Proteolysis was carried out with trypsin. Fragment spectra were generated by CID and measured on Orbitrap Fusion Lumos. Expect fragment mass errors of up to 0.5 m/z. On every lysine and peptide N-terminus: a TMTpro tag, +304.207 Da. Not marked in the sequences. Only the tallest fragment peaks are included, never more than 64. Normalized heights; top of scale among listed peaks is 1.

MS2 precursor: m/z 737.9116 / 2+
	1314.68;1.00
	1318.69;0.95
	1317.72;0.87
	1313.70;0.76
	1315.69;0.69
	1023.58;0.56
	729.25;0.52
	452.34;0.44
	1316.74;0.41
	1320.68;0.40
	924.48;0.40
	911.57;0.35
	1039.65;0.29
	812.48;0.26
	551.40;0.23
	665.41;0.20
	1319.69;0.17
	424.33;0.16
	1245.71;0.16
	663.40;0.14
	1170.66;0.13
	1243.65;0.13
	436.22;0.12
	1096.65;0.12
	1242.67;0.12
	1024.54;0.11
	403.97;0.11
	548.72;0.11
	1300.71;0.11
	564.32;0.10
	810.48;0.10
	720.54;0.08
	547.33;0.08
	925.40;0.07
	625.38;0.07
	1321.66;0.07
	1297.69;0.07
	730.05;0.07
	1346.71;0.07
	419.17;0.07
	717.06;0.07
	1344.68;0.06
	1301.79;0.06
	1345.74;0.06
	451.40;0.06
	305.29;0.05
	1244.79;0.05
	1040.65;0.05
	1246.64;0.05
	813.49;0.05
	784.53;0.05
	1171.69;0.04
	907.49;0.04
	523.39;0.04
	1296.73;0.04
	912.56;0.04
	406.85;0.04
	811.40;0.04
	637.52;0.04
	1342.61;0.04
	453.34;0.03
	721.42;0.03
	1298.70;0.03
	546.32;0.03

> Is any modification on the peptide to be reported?
No modifications to list.

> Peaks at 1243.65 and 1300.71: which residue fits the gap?
The difference is 57.06, which corresponds to glycine (G), residue mass 57.02.

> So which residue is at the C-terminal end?
R, arginine.

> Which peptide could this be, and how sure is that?
FVNFVQGFGR, 0.99

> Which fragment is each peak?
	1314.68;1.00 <?>
	1318.69;0.95 <?>
	1317.72;0.87 <?>
	1313.70;0.76 <?>
	1315.69;0.69 <?>
	1023.58;0.56 <y9>
	729.25;0.52 <p-H2O++>
	452.34;0.44 <b1>
	1316.74;0.41 <?>
	1320.68;0.40 <?>
	924.48;0.40 <y8>
	911.57;0.35 <b5>
	1039.65;0.29 <b6>
	812.48;0.26 <b4>
	551.40;0.23 <b2>
	665.41;0.20 <b3>
	1319.69;0.17 <?>
	424.33;0.16 <a1>
	1245.71;0.16 <?>
	663.40;0.14 <y6>
	1170.66;0.13 <?>
	1243.65;0.13 <b8>
	436.22;0.12 <y4>
	1096.65;0.12 <b7>
	1242.67;0.12 <?>
	1024.54;0.11 <y9 isotope>
	403.97;0.11 <?>
	548.72;0.11 <?>
	1300.71;0.11 <b9>
	564.32;0.10 <y5>
	810.48;0.10 <y7>
	720.54;0.08 <?>
	547.33;0.08 <y5-NH3>
	925.40;0.07 <y8 isotope>
	625.38;0.07 <?>
	1321.66;0.07 <?>
	1297.69;0.07 <?>
	730.05;0.07 <?>
	1346.71;0.07 <?>
	419.17;0.07 <y4-NH3>
	717.06;0.07 <?>
	1344.68;0.06 <?>
	1301.79;0.06 <b9 isotope>
	1345.74;0.06 <?>
	451.40;0.06 <?>
	305.29;0.05 <?>
	1244.79;0.05 <b8 isotope>
	1040.65;0.05 <b6 isotope>
	1246.64;0.05 <?>
	813.49;0.05 <b4 isotope>
	784.53;0.05 <a4>
	1171.69;0.04 <?>
	907.49;0.04 <y8-NH3>
	523.39;0.04 <a2>
	1296.73;0.04 <?>
	912.56;0.04 <b5 isotope>
	406.85;0.04 <?>
	811.40;0.04 <y7 isotope>
	637.52;0.04 <a3>
	1342.61;0.04 <?>
	453.34;0.03 <b1 isotope>
	721.42;0.03 <?>
	1298.70;0.03 <?>
	546.32;0.03 <y5-H2O>

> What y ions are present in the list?
y4, y5, y6, y7, y8 and y9.

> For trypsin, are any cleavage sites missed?
Count: 0.

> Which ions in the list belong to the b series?
b1, b2, b3, b4, b5, b6, b7, b8 and b9.

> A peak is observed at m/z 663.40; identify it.
m/z 663.40: y6, the last 6 residues (VQGFGR), charge 1+.